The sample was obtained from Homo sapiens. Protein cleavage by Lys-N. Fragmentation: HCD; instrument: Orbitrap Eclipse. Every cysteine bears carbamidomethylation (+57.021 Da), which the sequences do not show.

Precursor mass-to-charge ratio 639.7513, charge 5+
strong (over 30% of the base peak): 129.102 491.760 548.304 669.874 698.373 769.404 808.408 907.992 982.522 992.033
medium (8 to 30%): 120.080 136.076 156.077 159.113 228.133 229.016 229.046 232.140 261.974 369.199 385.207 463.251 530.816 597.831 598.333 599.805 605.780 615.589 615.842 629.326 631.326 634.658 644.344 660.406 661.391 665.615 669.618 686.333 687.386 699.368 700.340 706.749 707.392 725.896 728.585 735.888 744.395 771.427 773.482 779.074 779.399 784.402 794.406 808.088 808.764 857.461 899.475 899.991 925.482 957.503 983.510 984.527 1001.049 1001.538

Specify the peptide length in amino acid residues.
It contains 31 residues.

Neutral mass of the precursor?
3193.720 Da = 5 × (m/z − 1.00728).

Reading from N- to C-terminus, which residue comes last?
Arginine [R].

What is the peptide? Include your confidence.
KVLTFALSEEVRPQDTVSVIGGVAGGSKHGR
Estimated confidence: almost certain, 99%

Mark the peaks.
* 120.080 = immonium F
* 228.133 = int IGG
* 232.140 = y2+
* 369.199 = y3+
* 385.207 = y8++
* 463.251 = y10++
* 491.760 = y11++
* 548.304 = y12++
* 597.831 = y13++
* 598.333 = y13++ isotope
* 660.406 = b6+
* 687.386 = b12++
* 698.373 = y7+
* 769.404 = y8+
* 773.482 = b7+
* 779.074 = y23+++
* 808.088 = y24+++
* 857.461 = b15++
* 899.475 = b16-NH3++
* 907.992 = b16++
* 925.482 = y10+
* 957.503 = b17++
* 982.522 = y11+
* 992.033 = b18-H2O++
* 1001.049 = b18++